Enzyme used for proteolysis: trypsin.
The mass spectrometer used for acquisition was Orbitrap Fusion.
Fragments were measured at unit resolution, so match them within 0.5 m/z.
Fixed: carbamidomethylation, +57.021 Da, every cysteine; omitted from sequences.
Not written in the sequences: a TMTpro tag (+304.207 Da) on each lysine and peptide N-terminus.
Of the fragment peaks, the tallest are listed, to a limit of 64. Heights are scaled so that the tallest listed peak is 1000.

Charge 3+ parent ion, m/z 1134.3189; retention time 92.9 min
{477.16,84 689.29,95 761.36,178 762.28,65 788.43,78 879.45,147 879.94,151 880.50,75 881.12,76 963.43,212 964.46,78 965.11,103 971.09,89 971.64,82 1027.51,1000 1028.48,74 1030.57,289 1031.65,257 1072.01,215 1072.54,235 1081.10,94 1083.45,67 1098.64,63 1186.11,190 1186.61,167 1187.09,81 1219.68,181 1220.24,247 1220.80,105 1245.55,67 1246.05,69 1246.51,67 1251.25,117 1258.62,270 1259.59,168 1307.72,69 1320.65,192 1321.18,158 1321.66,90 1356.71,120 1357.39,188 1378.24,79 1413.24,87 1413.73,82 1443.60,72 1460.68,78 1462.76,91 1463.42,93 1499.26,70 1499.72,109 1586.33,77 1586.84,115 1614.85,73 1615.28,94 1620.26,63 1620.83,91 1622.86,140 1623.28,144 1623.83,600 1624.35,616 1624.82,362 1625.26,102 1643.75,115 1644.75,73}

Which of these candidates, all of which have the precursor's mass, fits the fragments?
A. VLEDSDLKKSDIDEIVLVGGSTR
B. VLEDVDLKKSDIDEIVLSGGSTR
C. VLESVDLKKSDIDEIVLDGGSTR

A. Series b and y, matched ions: 19 for A, 7 for B and 5 for C.

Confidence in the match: very high, 99%
Fragment annotation: y5 at 477.16, y7 at 689.29, y8 at 788.43, y10 at 1030.57, y12 at 1258.62, y14 at 1460.68, y17(2+) at 1219.68, y19(2+) at 1320.65, y20(2+) at 1378.24, y22(2+) at 1499.72, b4 at 761.36, b6 at 963.43, b9(2+) at 971.09, b11(2+) at 1072.54, b13(2+) at 1186.11, b15(2+) at 1307.72, b17(2+) at 1413.24, b18(2+) at 1462.76, y14-NH3 at 1443.60, b16(2+) or y13-NH3 at 1356.71, b4 M+1 at 762.28, b6 M+1 at 964.46, y12 M+1 at 1259.59